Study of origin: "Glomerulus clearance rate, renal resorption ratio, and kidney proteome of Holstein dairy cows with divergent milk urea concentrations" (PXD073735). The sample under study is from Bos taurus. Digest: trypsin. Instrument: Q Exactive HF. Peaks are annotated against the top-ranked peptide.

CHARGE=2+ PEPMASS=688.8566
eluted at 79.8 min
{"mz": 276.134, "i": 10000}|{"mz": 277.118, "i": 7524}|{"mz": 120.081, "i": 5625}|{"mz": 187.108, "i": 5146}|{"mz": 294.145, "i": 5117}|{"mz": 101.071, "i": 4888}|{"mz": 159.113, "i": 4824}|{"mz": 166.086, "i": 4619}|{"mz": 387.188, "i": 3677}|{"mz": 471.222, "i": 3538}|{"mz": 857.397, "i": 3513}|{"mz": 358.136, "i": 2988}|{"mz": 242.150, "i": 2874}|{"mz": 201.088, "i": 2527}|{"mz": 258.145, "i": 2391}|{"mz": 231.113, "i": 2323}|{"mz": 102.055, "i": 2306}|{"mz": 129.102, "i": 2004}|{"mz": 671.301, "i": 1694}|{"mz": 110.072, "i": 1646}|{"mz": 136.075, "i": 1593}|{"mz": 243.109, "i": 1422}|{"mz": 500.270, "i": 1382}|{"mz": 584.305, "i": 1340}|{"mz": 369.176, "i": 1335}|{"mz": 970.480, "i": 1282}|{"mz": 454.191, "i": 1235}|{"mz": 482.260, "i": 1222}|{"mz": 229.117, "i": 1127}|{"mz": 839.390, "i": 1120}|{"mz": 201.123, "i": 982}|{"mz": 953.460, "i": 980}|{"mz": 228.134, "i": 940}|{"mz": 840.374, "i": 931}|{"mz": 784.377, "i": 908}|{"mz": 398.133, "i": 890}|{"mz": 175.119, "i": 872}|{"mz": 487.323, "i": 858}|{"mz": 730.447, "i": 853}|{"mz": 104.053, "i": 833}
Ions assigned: 101.071 = imm. Q, 102.055 = imm. E, 120.081 = imm. F, 159.113 = a2, 166.086 = y1, 187.108 = b2, 201.088 = int. AE, 201.123 = int. DL-CO, 228.134 = int. IN, 229.117 = int. DL, 242.150 = int. IQ, 243.109 = int. NQ, 258.145 = b3, 276.134 = y2-H2O, 277.118 = y2-NH3, 294.145 = y2, 358.136 = int. NQD, 369.176 = b4-H2O, 387.188 = b4, 471.222 = int. INQD, 482.260 = b5-H2O, 500.270 = b5, 839.390 = b8-H2O, 840.374 = b8-NH3, 857.397 = b8, 953.460 = b9-NH3, 970.480 = b9
Assignment: SVAEINQDLIQF
Confidence: 0.99
PTMs: none | Molecular formula: C61H97N15O21 | Explained intensity: 83% | Backbone bonds with an ion: 8 of 11 | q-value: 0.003 | Source protein: 2-Hydroxyacid oxidase 2 (HAO2, Q3ZBW2) | Protein positions: 339-350 | Order not fixed by the main ion series: S1-V2, N6-D8